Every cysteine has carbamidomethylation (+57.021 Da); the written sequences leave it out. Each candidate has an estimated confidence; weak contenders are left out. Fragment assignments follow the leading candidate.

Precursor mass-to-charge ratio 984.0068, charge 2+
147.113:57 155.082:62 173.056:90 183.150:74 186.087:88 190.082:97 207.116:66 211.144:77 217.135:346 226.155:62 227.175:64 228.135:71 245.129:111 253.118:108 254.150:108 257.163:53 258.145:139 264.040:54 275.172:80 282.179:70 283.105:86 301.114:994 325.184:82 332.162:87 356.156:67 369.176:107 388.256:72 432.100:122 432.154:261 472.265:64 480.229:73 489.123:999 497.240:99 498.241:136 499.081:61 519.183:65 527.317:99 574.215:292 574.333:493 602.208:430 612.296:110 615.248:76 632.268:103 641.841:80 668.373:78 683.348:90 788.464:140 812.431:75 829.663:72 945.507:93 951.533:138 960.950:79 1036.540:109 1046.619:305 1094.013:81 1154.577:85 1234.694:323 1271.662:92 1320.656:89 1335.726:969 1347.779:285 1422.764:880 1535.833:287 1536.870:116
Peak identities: y1+ (147.113); y2+ (275.172); y3+ (388.256); y4+ (574.333); y6+ (788.464); y7+ (951.533); y11+ (1335.726); y11++ (668.373); y12+ (1422.764); y13+ (1535.833); b2+ (173.056); b3+ (301.114); b4+ (432.154); b6+ (632.268); y2-H2O+ (257.163); y2-NH3+ (258.145); b3-H2O+ (283.105); b6-NH3+ (615.248); internal GQ (186.087); internal MLS (332.162)
Proposed sequence: DGQMLSPSSLYTIWLQK, fairly confident
Modifications: none
Chemical formula: C89H139N21O27S
Precursor mass error: +6.1 ppm
Protein match: NBAS subunit of NRZ tethering complex (NBAS, A2RRP1)
Taxon: Homo sapiens
Neutral mass: 1965.999 Da

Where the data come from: Sampled organism(s): Homo sapiens. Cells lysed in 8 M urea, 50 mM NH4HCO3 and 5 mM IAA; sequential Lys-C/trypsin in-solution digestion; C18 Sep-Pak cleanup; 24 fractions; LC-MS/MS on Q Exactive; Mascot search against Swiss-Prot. Experimental condition: run type: fraction series; strain: Hep3B; material: cells; health: hepatocellular carcinoma; method: Q Exactive, data-dependent LC-MS/MS; fraction: fraction 18. Fragmentation was carried out by HCD.